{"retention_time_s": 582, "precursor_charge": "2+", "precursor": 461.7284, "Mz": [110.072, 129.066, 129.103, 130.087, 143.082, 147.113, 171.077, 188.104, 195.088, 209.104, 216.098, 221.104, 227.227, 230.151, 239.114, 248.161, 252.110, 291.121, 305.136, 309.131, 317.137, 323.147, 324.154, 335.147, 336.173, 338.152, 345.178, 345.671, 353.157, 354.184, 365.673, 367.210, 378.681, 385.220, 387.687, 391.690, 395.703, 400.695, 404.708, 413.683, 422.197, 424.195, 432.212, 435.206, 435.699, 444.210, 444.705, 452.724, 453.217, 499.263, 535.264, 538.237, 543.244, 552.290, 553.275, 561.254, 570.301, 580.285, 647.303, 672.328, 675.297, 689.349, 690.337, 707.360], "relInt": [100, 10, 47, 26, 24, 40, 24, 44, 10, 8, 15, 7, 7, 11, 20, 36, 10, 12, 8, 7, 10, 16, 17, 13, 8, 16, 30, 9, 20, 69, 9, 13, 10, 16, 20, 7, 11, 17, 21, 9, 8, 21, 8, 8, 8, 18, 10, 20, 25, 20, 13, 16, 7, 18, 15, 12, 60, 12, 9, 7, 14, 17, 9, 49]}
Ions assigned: y(1) (147.113); y(2) (248.161); y(3) (385.220); y(4) (499.263); y(5) (570.301); y(6) (707.360); y(6)^2 (354.184); y(7)^2 (404.708); b(2) (216.098); b(3) (353.157); b(4) (424.195); b(5) (538.237); b(6) (675.297); b(6)^2 (338.152); y(1)-H2O (129.103); y(1)-NH3 (130.087); y(2)-H2O (230.151); y(3)-H2O (367.210); y(5)-H2O (552.290); y(5)-NH3 (553.275); y(6)-H2O (689.349); y(6)-NH3 (690.337); y(6)-H2O^2 (345.178); y(6)-NH3^2 (345.671); y(7)-H2O^2 (395.703); b(3)-H2O (335.147); a(2) (188.104); a(6) (647.303); parent-H2O^2 (452.724); parent-NH3^2 (453.217); int(HA) (209.104); int(TH-H2O) (221.104); int(TH) (239.114); int(NH) (252.110); int(HAN) (323.147); imm. H (110.072)
ID: NTHANHTK
Estimated probability: 99%
Modifications: none
Chemical formula: C37H59N15O13
Error: +0.6 ppm
Bond coverage: 7 of 7
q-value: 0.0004
Source protein: Myosin-11a isoform X1 (myh11a, A0A8M9QFE6)
Position in protein: 562-569
Protein's organism: Danio rerio
Peptide ends: one end was not made by the enzyme

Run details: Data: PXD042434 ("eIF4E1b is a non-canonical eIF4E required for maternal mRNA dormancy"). The analysed material came from Danio rerio. Digest: trypsin. Fragmentation mode: HCD.